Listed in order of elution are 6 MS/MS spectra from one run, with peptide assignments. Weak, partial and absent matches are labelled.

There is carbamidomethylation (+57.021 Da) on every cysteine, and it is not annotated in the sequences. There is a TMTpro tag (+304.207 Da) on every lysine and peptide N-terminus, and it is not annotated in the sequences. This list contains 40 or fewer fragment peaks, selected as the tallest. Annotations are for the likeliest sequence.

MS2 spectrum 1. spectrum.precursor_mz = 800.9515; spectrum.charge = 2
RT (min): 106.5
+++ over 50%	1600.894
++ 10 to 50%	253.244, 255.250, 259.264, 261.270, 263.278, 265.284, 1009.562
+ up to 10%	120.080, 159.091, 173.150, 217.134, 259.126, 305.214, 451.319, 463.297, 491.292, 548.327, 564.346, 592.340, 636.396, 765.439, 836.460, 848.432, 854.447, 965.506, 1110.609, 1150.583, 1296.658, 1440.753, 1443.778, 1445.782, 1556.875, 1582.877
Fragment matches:
451.32 y1 +K
636.40 y3 +GQ
765.44 y4 +E
1009.56 y6 +PF
1110.61 y7 +T
491.29 b1 +W
592.34 b2 +T
836.46 b4 +PF
965.51 b5 +E
1150.58 b7 +GQ
463.30 a1
564.35 a2
1600.89 parent
120.08 imm F
159.09 imm W
305.21 whole tag
Call: WTPFEGQK 90%
Error: -1.4 ppm

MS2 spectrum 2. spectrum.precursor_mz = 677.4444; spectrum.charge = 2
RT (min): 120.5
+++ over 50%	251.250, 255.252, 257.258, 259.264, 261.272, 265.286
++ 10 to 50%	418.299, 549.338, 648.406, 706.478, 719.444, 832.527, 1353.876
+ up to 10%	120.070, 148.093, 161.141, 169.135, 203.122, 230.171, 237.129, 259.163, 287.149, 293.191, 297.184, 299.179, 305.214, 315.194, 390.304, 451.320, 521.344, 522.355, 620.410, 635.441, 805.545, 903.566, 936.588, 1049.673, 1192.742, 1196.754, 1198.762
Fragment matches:
451.32 y1 +K
522.36 y2 +A
635.44 y3 +L
706.48 y4 +A
805.55 y5 +V
936.59 y6 +M
418.30 b1 +L
549.34 b2 +M
648.41 b3 +V
719.44 b4 +A
832.53 b5 +L
903.57 b6 +A
390.30 a1
521.34 a2
620.41 a3
1353.88 parent
305.21 whole tag
Call: LMVALAK 99%
Error: +2.3 ppm

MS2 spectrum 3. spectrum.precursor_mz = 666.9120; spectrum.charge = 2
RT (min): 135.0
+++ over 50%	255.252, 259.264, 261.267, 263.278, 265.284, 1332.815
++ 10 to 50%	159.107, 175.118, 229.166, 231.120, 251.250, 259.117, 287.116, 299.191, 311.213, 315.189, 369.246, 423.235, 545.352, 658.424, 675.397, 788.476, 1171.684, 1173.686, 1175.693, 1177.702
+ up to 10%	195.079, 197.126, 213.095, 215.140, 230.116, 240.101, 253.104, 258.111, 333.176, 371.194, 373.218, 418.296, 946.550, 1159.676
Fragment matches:
175.12 y1 +R
658.42 y6
418.30 b1 +L
675.40 b3 +QE
788.48 b4 +L
946.55 b6 +AS
1332.82 parent
Call: LQELASVLR 90%
Error: -0.2 ppm

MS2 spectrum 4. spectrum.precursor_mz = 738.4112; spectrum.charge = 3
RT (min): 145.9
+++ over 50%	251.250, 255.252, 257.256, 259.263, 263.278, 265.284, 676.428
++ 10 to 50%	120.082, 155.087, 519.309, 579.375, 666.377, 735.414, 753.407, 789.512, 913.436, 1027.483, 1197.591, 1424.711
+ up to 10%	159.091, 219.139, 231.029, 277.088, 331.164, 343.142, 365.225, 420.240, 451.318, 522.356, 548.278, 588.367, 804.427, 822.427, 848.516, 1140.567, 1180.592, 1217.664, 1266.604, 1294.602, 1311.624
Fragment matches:
451.32 y1 +K
522.36 y2 +A
579.38 y3 +G
676.43 y4 +P
789.51 y5 +L
420.24 b1 +D
519.31 b2 +V
666.38 b3 +F
753.41 b4 +S
913.44 b5 +C
1027.48 b6 +N
1140.57 b7 +I
1197.59 b8 +G
1311.62 b9 +N
1424.71 b10 +L
1294.60 b9-NH3
120.08 imm F
Call: DVFSCNIGNLLPGAK 99%
Error: -2.4 ppm

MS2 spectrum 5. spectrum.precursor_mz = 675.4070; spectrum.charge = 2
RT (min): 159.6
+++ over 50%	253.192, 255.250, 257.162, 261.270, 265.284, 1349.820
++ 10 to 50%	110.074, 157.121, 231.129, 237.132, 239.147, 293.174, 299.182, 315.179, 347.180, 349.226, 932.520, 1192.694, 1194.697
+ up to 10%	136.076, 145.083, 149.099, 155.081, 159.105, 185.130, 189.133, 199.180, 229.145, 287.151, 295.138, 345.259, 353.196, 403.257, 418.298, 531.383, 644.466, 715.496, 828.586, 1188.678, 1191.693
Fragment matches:
932.52 y8
418.30 b1 +L
531.38 b2 +L
644.47 b3 +L
715.50 b4 +A
828.59 b5 +I
1349.82 parent
Call: LLLAIMESR 45%; LLLALMESR 45%
The sequence fits with Ile and with Leu.

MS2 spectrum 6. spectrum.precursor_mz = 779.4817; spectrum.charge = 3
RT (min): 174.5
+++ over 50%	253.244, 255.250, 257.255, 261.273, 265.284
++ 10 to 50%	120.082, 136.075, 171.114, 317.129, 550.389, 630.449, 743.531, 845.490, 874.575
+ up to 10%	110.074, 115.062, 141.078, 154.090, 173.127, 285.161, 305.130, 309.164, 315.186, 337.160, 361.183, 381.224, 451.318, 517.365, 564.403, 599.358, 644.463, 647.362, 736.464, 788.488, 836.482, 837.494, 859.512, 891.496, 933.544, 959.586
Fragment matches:
451.32 y1 +K
550.39 y2 +V
736.46 y3 +W
517.37 b2 +VL
630.45 b3 +L
743.53 b4 +I
874.58 b5 +M
933.54 y5-H2O
Call: VLLIMPTSLINTWVK 99%
Error: +1.5 ppm

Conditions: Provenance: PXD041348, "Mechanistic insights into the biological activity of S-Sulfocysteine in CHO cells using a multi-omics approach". Material from Cricetulus griseus was analysed. Proteins were proteolysed with trypsin. Instrument for these spectra: timsTOF Pro.